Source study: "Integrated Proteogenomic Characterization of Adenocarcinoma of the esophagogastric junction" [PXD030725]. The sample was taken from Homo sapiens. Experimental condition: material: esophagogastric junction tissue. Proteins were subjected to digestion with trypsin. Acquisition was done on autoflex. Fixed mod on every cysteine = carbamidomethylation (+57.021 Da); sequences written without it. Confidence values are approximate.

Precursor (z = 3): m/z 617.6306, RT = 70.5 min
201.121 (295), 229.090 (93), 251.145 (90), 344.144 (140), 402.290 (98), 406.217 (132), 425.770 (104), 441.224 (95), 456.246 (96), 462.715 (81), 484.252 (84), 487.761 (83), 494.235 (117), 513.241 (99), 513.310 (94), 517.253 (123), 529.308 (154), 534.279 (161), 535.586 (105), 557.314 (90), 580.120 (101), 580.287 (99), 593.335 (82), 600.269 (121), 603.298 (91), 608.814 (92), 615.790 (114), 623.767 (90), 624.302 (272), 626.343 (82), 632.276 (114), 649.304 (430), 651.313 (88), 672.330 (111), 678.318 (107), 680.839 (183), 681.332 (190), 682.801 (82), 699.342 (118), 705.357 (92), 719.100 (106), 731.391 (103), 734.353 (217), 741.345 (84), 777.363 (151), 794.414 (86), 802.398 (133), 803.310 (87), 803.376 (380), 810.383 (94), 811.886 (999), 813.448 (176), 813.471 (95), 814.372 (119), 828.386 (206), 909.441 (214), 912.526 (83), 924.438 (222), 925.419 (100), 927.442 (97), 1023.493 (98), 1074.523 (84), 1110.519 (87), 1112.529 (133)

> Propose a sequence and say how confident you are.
{"DLDFLHSVFQDQHLH": "99%"}

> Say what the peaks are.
{"811.89": "y13(2+)", "649.30": "y5", "803.38": "y13-17(2+)", "201.12": "a2", "624.30": "y10(2+)", "924.44": "y7", "909.44": "b8-18", "828.39": "b7", "680.84": "y11(2+)", "534.28": "y4", "777.36": "y6", "344.14": "b3", "406.22": "y3", "517.25": "y4-17", "494.24": "int DQHL", "615.79": "y10-17(2+)", "632.28": "y5-17", "672.33": "y11-17(2+)", "513.24": "int DFLH", "1023.49": "y8", "927.44": "b8", "810.38": "b7-18", "1110.52": "y9", "741.35": "b6", "1074.52": "b9", "462.72": "y7(2+)"}

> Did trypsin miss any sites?
No missed cleavages.